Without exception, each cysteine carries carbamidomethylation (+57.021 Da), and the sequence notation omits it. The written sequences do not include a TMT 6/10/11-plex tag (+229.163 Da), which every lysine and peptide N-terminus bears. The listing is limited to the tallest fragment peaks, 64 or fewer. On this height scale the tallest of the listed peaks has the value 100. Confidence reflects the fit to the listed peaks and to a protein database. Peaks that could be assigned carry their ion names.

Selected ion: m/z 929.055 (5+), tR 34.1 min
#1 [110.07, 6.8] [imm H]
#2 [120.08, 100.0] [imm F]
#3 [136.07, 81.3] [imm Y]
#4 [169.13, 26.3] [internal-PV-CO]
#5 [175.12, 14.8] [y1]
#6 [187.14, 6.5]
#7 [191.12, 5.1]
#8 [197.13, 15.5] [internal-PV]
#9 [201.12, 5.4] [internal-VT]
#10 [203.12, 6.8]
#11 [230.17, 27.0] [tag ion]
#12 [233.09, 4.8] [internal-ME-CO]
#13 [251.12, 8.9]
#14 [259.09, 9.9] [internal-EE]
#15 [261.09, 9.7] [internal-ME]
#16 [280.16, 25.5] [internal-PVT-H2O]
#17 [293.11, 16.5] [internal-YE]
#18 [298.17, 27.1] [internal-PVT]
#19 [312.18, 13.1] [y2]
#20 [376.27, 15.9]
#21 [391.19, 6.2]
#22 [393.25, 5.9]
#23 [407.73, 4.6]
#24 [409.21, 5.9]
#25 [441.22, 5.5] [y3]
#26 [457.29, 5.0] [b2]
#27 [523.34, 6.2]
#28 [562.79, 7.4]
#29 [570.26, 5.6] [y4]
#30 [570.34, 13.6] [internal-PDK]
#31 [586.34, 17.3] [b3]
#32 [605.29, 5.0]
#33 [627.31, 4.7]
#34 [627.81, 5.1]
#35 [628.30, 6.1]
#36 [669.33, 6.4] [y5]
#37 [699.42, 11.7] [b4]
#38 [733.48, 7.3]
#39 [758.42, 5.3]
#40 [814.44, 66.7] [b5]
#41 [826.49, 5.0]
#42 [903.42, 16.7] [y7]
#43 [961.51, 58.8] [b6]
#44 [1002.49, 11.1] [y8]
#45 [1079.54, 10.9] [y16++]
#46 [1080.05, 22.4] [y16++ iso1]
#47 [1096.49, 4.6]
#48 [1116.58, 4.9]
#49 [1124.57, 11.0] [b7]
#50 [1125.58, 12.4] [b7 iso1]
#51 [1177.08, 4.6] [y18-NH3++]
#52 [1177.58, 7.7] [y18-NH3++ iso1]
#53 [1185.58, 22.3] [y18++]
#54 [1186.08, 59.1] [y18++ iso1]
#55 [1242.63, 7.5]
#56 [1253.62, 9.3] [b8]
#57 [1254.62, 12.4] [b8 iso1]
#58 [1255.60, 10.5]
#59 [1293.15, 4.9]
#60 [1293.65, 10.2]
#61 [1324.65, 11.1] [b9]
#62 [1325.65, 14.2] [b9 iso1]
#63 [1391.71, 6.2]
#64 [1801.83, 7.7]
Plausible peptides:
1. LNEIDFYEAFMEEPVTIPDKPNSEEEIVSFVEEHR isolated at M+1 | 65%
2. LNEIDFYEAFMEEPVTIPDKPN[+0.9840]SEEEIVSFVEEHR | 15%

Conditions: The proteins underwent trypsin digestion. Fragmentation used: HCD.